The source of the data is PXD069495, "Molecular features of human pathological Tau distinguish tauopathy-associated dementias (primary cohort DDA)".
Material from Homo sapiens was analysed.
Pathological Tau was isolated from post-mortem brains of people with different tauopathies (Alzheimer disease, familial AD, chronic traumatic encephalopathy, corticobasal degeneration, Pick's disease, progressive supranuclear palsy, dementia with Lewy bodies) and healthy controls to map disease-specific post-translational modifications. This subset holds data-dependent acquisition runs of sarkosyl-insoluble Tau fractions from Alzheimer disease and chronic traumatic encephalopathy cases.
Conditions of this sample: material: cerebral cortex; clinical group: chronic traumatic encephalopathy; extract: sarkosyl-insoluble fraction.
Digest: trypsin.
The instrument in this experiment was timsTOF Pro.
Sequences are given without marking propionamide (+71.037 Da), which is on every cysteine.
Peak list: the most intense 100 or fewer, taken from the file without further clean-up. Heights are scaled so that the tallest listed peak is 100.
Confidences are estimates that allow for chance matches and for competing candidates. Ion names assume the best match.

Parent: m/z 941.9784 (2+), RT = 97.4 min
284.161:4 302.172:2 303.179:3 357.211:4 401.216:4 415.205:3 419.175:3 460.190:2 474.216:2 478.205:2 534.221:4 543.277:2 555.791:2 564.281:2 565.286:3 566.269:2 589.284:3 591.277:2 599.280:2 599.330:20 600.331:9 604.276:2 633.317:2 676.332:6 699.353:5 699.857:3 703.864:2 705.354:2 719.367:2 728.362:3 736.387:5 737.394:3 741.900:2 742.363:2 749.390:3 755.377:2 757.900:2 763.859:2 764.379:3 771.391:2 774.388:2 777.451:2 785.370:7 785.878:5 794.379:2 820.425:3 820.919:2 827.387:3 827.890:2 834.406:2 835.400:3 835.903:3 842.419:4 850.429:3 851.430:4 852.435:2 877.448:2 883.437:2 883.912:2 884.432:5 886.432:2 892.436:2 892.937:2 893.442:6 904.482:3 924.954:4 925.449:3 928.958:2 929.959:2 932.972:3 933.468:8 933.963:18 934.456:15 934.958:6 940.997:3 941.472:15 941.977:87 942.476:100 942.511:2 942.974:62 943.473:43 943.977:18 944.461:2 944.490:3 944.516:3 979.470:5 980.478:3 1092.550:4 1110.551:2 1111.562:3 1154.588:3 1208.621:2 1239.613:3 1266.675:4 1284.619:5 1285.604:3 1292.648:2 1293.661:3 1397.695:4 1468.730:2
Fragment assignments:
y2	303.179
b4	357.211
int(ENHP)	478.205
b6	543.277
y5	599.330
y5 M+1	600.331
y12^2	699.353
y12^2 M+1	699.857
y6-NH3	719.367
y6	736.387
y6 M+1	737.394
b14^2	755.377
y13^2	763.859
y14^2	820.425
y7	850.429
y7 M+1	851.430
y7 M+2	852.435
b9	904.482
precursor-H2O^2	932.972
precursor-NH3^2	933.468
precursor^2	941.977
precursor^2 M+1	942.476
precursor^2 M+2	942.974
precursor^2 M+3	943.473
y8	979.470
y8 M+1	980.478
y9	1092.550
y10	1239.613
b12	1284.619
y12	1397.695
Peptide call: GSVLEGTFLENHPQAQR
Posterior probability: 99%
Mods: none
Theoretical neutral mass: 1881.9333 Da
Precursor error: +4.7 ppm
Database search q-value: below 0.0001
Protein match: Solute carrier family 12 member 5 (SLC12A5, Q9H2X9)
Position in protein: 731-747
Order not fixed by the main ion series: G1-V3, P13-Q14, Q16-R17